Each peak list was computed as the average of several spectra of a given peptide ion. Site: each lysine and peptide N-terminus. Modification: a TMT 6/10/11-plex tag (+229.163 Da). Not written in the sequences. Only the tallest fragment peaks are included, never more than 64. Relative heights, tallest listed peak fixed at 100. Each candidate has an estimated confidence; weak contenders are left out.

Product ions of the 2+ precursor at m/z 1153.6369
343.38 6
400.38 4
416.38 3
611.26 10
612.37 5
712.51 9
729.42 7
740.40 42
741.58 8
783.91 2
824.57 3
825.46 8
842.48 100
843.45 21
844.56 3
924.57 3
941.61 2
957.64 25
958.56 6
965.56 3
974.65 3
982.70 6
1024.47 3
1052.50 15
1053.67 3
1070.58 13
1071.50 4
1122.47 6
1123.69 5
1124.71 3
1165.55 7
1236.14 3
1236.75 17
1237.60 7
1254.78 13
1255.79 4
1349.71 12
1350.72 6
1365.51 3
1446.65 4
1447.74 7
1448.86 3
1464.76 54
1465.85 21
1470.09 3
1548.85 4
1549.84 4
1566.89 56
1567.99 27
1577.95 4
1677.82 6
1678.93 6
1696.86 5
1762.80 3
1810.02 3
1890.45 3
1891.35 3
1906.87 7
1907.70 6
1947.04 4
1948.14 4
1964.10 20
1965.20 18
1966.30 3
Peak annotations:
- 416.38: y4
- 729.42: y7
- 842.48: y8
- 957.64: y9
- 1070.58: y10
- 1254.78: y12
- 1566.89: y15
- 783.91: y15²⁺
- 1810.02: y17
- 1906.87: y18
- 1964.10: y19
- 982.70: y19²⁺
- 343.38: b1
- 400.38: b2
- 611.26: b4
- 740.40: b5
- 924.57: b7
- 1052.50: b8
- 1165.55: b9
- 1236.75: b10
- 1349.71: b11
- 1464.76: b12
- 1577.95: b13
- 1762.80: b15
- 824.57: y8-H2O
- 825.46: y8-NH3
- 1548.85: y15-H2O
- 1677.82: y16-H2O
- 1947.04: y19-NH3
- 1447.74: b12-NH3
- 1024.47: a8
- 712.51: a5 or y7-NH3
- 612.37: b4 M+1
- 741.58: b5 M+1
- 843.45: y8 M+1
- 958.56: y9 M+1
- 1053.67: b8 M+1
- 1071.50: y10 M+1
- 1255.79: y12 M+1
- 1350.72: b11 M+1
- 1448.86: b12-NH3 M+1
- 1465.85: b12 M+1
- 1567.99: y15 M+1
- 1907.70: y18 M+1
- 1965.20: y19 M+1
Peptide candidates:
1. IGPNEPSQLAIDLNAQGLAR	99%
Share of listed intensity explained: 89%; Species: Zea mays

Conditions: The sample originates from Zea mays. Precursor fragmentation: CID. Fragment masses are of low resolution, good to about 0.5 m/z.